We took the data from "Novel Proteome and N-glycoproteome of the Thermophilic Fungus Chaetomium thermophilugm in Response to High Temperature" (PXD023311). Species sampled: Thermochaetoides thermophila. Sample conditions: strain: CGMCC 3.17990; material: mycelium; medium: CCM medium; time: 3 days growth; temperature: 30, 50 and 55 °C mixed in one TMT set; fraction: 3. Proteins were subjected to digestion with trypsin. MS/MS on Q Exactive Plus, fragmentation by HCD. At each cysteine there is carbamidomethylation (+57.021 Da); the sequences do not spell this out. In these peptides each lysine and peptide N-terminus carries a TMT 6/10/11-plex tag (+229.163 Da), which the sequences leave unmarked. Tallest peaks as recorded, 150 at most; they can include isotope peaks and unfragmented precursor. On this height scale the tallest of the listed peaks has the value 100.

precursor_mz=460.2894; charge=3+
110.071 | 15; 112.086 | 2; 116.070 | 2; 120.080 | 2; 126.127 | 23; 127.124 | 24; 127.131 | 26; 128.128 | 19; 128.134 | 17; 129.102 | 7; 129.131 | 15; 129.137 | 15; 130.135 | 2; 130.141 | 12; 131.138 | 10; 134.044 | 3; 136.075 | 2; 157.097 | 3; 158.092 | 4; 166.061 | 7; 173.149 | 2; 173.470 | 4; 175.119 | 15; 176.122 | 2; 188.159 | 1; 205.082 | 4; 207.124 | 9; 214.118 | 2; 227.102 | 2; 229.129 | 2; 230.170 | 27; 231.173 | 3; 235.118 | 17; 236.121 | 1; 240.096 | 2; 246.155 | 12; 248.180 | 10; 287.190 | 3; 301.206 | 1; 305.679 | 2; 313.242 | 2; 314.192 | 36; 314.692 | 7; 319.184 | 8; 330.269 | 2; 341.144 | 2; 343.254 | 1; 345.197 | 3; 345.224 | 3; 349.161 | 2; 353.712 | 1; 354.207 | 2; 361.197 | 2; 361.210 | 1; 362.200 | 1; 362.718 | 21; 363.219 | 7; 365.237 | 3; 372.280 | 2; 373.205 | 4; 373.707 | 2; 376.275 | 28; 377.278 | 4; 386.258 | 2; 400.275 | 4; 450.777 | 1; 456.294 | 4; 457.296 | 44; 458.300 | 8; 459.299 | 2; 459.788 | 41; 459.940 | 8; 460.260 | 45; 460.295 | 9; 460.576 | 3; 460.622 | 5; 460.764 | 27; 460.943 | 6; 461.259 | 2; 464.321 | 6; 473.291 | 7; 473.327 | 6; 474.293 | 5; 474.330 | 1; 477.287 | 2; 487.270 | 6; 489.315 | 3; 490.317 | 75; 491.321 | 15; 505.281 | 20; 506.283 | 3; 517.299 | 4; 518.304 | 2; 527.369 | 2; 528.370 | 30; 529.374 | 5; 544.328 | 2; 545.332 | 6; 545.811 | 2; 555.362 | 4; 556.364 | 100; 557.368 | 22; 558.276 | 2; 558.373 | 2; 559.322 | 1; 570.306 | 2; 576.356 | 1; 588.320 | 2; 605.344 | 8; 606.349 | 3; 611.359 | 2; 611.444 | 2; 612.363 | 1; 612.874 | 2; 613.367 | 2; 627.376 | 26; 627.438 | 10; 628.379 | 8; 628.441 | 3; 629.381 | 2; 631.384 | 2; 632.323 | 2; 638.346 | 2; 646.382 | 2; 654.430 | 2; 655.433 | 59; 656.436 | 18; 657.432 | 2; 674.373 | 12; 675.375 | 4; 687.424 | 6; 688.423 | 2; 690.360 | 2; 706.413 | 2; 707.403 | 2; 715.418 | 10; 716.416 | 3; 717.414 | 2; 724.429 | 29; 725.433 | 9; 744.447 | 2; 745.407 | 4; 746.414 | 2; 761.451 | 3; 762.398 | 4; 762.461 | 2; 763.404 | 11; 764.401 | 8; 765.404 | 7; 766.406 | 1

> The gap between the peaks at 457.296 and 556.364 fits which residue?
Observed 99.068, residue mass 99.068, matched to valine (V).

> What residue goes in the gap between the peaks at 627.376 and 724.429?
The gap amounts to 97.053; the matching residue is proline (P) at residue mass 97.053.

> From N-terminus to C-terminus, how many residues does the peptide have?
Its length is 9 residues.

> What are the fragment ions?
556.364	b4
490.317	y2
655.433	b5
457.296	b3
314.192	y3^2
528.370	a4
724.429	y4
376.275	y1
230.170	intact tag
627.376	y3
127.131	reporter ion
127.124	reporter ion
126.127	reporter ion
557.368	b4 M+1
362.718	y4^2
128.128	reporter ion
656.436	b5 M+1
128.134	reporter ion
235.118	internal PH
491.321	y2 M+1
129.131	reporter ion
110.071	immonium H
129.137	reporter ion
130.141	reporter ion
131.138	reporter ion
627.438	a5
207.124	internal PH-CO
725.433	y4 M+1
628.379	y3 M+1
458.300	b3 M+1
363.219	y4^2 M+1
314.692	y3^2 M+1
473.291	y2-NH3
129.102	internal GV-CO
529.374	a4 M+1
474.293	y2-NH3 M+1
400.275	b2
377.278	y1 M+1
628.441	a5 M+1
157.097	internal GV
231.173	intact tag M+1
287.190	b1
558.373	b4 M+2
707.403	y4-NH3
459.299	b3 M+2
629.381	y3 M+2
372.280	a2
349.161	internal PHN
305.679	y3-NH3^2
354.207	y4-NH3^2
130.135	reporter ion
236.121	internal PH M+1

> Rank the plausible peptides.
GLGVVPHNK - 99%

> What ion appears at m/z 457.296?
The peak at m/z 457.296 is assigned to b3, which represents the first 3 residues (GLG), charge 1+.

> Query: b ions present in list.
b1, b2, b3, b4 and b5.

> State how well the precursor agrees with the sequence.
The m/z calculates to 460.2905, so the error is -2.5 ppm.